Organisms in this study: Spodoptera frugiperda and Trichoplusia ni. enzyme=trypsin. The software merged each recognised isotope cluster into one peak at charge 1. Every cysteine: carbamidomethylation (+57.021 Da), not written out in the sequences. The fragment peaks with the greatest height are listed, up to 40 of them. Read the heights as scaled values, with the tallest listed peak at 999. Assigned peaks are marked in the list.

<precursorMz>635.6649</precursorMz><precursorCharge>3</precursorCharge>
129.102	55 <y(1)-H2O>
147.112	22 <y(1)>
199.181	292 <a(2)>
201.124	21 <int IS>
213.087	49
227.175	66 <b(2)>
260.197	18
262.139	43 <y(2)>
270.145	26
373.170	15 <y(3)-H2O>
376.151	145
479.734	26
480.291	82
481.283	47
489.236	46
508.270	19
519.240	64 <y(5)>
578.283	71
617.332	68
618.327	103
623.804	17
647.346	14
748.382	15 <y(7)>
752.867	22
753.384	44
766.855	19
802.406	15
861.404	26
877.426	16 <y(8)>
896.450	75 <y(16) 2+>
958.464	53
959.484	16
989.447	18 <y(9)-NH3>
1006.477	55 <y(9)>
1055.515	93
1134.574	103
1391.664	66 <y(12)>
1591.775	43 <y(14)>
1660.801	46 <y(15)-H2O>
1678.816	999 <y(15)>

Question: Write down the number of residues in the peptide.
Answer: The peptide is 17 residues long.

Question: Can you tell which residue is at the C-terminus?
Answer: The residue is lysine (K).

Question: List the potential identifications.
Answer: IISSIEQKEETKGAEDK
Match confidence: 99%
Other candidates: none in contention